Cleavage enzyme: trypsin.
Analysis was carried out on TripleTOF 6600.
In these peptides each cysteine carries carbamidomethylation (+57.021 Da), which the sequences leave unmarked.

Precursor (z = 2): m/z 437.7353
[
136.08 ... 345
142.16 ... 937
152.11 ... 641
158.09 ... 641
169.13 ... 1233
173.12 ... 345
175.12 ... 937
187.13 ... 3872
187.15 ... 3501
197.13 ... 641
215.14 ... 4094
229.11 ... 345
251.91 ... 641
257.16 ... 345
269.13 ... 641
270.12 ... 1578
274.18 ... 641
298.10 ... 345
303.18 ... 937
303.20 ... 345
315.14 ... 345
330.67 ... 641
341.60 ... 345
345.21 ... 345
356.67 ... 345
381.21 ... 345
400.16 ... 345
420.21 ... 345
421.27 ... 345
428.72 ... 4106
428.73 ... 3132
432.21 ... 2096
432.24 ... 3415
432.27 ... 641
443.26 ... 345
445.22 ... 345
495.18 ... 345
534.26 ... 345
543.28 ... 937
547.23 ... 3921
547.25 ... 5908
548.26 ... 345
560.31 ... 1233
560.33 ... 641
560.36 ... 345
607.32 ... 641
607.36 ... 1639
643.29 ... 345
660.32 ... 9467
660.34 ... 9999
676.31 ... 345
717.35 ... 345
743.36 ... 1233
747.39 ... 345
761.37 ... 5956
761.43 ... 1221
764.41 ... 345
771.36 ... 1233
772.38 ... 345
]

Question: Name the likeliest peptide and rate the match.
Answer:
- LTIDEQR: firm

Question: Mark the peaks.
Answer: {"175.12": "y1", "303.18": "y2", "432.21": "y3", "547.25": "y4", "660.34": "y5", "330.67": "y5^2", "761.37": "y6", "215.14": "b2", "158.09": "y1-17", "643.29": "y5-17", "743.36": "y6-18", "187.15": "a2", "428.73": "prec-18^2", "229.11": "internal-ID"}

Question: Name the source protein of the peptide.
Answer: Alpha-galactosidase (VitviT2T_000607, A0ABY9BDB9), residues 337 to 343 (other genes whose proteins hold it: 3).

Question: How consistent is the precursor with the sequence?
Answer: m/z calculated: 437.7351. Resulting error: +0.5 ppm.

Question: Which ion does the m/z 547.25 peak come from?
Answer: The m/z 547.25 peak is y4, meaning the last 4 residues (DEQR), charge 1+.

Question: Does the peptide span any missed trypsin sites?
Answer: Count: 0.